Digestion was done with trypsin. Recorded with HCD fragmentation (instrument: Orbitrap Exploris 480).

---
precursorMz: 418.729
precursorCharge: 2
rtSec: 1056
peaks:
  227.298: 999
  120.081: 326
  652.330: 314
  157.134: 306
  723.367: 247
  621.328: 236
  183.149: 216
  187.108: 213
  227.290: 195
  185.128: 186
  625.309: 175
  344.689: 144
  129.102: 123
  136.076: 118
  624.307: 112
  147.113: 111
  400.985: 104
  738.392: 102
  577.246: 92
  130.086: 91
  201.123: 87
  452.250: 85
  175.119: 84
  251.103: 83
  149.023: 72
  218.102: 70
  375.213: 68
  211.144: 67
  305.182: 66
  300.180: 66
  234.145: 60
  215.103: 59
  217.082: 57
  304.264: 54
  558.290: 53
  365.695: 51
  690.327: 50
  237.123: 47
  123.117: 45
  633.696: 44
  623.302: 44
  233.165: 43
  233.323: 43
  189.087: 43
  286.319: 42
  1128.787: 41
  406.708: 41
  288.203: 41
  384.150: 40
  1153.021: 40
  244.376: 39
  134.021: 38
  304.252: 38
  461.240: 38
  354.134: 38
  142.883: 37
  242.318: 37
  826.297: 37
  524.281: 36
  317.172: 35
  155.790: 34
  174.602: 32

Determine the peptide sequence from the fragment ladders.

The 2+ precursor at m/z 418.729 corresponds to a neutral mass of 835.443 Da.

y ladder, starting at 19.018 for water plus a proton, read from the C-terminus:
y1 147.113: +128.095 = K
y2 234.145: +87.032 = S
y3 305.182: +71.037 = A
y4 452.250: +147.068 = F
y6 652.330: +200.080 = perhaps A + E, or C + P (order unknown)
y7 723.367: +71.037 = A
Whole peptide (MH+) minus the last y ion: 113.08 = L/I

These steps get as far as LA[200.080 Da]FASK, leaving the gaps open. L = Leu or Ile.

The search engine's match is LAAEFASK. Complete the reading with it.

- AE: calculated 200.080, observed 200.080
The whole peptide comes to 835.444 Da, against 835.443 measured.

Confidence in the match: firm
Peak annotations:
* 120.081 = imm. F
* 652.330 = y6+
* 157.134 = a2+
* 723.367 = y7+
* 185.128 = b2+
* 129.102 = y1-H2O+
* 147.113 = y1+
* 130.086 = y1-NH3+
* 452.250 = y4+
* 305.182 = y3+
* 234.145 = y2+